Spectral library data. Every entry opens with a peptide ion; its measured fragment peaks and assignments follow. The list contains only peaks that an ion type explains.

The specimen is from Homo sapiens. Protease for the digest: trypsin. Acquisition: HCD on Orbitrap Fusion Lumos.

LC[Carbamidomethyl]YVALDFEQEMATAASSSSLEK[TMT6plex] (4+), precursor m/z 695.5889
> 120.081 -- 38 <F immonium>
> 136.076 -- 17 <Y immonium>
> 173.092 -- 7 <internal AT>
> 230.170 -- 24 <tag ion>
> 235.108 -- 10 <internal DF-CO>
> 240.098 -- 9 <internal EQ-H2O>
> 258.108 -- 10 <internal EQ>
> 263.103 -- 7 <internal DF>
> 274.122 -- 25 <b2>
> 277.119 -- 7 <internal FE>
> 376.276 -- 67 <y1>
> 423.171 -- 8 <internal C[Carbamidomethyl]YV>
> 437.186 -- 18 <b3>
> 487.308 -- 11 <y2-H2O>
> 494.207 -- 8 <internal C[Carbamidomethyl]YVA>
> 505.318 -- 100 <y2>
> 536.253 -- 8 <b4>
> 607.289 -- 13 <b5>
> 618.402 -- 29 <y3>
> 705.432 -- 26 <y4>
> 720.373 -- 10 <b6>
> 792.463 -- 17 <y5>
> 835.399 -- 11 <b7>
> 879.494 -- 13 <y6>
> 966.524 -- 16 <y7>
> 1037.557 -- 10 <y8>
Assignment confidence: 99%

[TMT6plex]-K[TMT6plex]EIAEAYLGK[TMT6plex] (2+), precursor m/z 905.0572
> 230.169 -- 100 <tag ion>
> 376.275 -- 27 <y1>
> 433.297 -- 43 <y2>
> 515.323 -- 10 <b5²⁺>
> 546.380 -- 22 <y3>
> 550.840 -- 11 <b6²⁺>
> 559.435 -- 12 <a1>
> 587.426 -- 32 <b1>
> 632.371 -- 11 <b7²⁺>
> 688.486 -- 11 <a2>
> 709.450 -- 17 <y4>
> 716.471 -- 31 <b2>
> 780.480 -- 24 <y5>
> 829.560 -- 15 <b3>
> 896.055 -- 13 <precursor-H2O²⁺>
> 900.596 -- 24 <b4>
> 909.521 -- 16 <y6>
> 980.570 -- 19 <y7>
> 1029.635 -- 56 <b5>
> 1093.647 -- 20 <y8>
> 1100.665 -- 32 <b6>
> 1222.711 -- 15 <y9>
> 1235.741 -- 16 <a7>
> 1263.731 -- 30 <b7>
> 1376.818 -- 25 <b8>
> 1433.847 -- 15 <b9>
Assignment confidence: 99%